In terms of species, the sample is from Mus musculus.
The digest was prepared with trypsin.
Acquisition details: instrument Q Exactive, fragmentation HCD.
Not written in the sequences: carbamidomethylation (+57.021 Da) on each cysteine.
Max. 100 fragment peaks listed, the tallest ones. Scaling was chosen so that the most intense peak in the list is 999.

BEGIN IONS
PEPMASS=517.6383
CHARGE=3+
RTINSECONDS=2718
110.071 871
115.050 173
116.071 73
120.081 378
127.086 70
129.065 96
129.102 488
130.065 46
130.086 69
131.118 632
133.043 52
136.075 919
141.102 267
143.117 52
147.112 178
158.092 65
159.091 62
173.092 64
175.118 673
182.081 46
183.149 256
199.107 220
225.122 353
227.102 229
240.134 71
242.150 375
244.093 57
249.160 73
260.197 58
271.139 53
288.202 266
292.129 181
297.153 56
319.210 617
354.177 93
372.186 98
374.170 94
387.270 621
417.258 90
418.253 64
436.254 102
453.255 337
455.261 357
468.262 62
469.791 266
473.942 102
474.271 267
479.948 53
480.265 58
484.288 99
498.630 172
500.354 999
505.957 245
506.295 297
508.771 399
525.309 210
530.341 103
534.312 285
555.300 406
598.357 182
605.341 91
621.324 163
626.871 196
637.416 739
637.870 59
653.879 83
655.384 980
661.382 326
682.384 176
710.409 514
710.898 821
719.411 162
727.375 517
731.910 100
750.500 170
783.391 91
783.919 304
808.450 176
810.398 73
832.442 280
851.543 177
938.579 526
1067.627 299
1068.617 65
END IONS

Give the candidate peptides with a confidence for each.
IQK(gg)ESTLHLVLR (99%)

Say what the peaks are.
{"110.071": "Imm-H", "158.092": "y1-NH3", "175.118": "y1", "225.122": "b2-NH3", "242.150": "b2", "288.202": "y2", "319.210": "y5 2+", "354.177": "K(gg)E-H2O internal", "372.186": "K(gg)E internal", "387.270": "y3", "469.791": "y8 2+", "484.288": "b3", "500.354": "y4", "525.309": "y9-H2O 2+", "534.312": "y9 2+", "637.416": "y5", "655.384": "y10 2+", "710.409": "y11-H2O 2+", "710.898": "y11-NH3 2+", "719.411": "y11 2+", "750.500": "y6", "783.391": "b6-H2O", "851.543": "y7", "938.579": "y8", "1067.627": "y9"}

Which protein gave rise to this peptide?
Ubiquitin-ribosomal protein eS31 fusion protein (Rps27a, P62983), residues 61 to 72; it is shared, with other genes numbering 6.

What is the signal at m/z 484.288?
m/z 484.288: b3, the first 3 residues (IQK), charge 1+.

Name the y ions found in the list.
y1, y2, y3, y4, y5, y6, y7, y8, y9, y10 and y11.